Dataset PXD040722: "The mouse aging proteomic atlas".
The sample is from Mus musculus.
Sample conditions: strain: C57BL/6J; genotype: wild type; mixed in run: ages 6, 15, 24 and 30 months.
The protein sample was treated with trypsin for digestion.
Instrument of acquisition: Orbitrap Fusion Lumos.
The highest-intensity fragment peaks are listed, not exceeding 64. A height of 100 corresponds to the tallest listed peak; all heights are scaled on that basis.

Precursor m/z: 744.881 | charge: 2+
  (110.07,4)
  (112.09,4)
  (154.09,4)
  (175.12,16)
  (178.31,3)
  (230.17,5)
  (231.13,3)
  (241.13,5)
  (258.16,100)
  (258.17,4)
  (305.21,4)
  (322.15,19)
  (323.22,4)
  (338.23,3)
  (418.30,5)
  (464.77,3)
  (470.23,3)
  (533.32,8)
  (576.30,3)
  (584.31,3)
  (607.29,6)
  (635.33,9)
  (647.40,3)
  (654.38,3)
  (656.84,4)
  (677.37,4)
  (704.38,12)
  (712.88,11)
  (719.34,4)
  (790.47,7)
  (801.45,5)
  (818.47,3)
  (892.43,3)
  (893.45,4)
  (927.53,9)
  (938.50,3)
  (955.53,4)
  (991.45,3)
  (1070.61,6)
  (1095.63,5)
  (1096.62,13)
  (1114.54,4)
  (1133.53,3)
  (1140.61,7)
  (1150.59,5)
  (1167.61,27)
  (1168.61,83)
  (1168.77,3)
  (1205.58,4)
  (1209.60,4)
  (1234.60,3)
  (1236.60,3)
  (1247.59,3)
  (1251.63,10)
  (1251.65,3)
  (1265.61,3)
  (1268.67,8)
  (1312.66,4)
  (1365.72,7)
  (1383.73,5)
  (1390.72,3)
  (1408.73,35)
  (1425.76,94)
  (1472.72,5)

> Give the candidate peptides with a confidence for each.
(+304.21)-IDREHPDM(+15.99)R (almost certain)

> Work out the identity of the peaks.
[(110.07, "imm H"), (112.09, "imm R-NH3"), (175.12, "y1+"), (258.16, "y2-CH4SO+"), (305.21, "tag ion"), (322.15, "y2+"), (418.30, "b1+"), (470.23, "y4-CH4SO+"), (533.32, "b2+"), (584.31, "b7++"), (607.29, "y5-CH4SO+"), (712.88, "prec-CH4SO++"), (790.47, "a4+"), (818.47, "b4+"), (892.43, "y7-CH4SO+"), (927.53, "a5+"), (938.50, "b5-NH3+"), (955.53, "b5+"), (1150.59, "b7-NH3+"), (1167.61, "b7+")]

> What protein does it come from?
Secernin-3 (Scrn3, Q3TMH2), residues 194 to 202.

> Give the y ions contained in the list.
y1 and y2.